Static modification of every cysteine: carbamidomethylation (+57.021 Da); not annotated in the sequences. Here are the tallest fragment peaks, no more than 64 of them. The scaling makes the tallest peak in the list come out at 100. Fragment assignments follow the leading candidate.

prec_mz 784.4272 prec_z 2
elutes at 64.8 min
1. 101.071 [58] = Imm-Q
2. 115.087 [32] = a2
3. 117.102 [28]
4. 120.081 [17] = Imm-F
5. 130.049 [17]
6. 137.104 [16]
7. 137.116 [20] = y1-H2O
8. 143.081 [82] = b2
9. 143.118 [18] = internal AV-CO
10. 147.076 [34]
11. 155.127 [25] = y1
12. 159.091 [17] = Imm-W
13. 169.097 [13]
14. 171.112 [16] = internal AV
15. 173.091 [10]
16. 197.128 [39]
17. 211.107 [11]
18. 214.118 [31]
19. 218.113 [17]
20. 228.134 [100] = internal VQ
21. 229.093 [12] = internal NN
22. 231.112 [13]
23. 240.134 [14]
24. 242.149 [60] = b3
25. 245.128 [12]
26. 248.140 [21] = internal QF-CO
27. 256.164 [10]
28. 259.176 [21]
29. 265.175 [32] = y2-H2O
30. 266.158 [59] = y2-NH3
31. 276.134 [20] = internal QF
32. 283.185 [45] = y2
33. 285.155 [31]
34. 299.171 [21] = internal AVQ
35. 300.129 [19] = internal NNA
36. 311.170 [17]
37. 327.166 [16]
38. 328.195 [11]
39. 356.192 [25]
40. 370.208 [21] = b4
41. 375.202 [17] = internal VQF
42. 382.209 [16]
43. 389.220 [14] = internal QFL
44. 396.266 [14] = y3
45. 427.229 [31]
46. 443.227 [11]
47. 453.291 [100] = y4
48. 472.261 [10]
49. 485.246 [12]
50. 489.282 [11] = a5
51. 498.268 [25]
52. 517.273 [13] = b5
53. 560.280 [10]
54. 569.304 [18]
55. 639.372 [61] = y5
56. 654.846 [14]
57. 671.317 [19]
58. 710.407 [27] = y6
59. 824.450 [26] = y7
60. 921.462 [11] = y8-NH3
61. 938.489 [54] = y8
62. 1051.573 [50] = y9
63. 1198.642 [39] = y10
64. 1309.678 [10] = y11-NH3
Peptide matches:
#1 AAVQFLNNAWGIQK[+8.0142] | high
Modifications: a heavy SILAC label on K14 | Theoretical neutral mass: 1566.8398 Da | Explained intensity: 67% | Bonds covered: 12 of 13 | Organism: Homo sapiens | Precursor neutral mass: 1566.840 Da

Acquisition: The sample analysed here came from Homo sapiens. The sample: strain: HEK293T; material: nuclear extract pull-down; extract: mononucleosome pull-down, in-gel digest; bait: H2AK119ub1 mononucleosome and unmodified H2A mononucleosome mixed. The protease used was trypsin. Instrument = Q Exactive; fragmentation = HCD.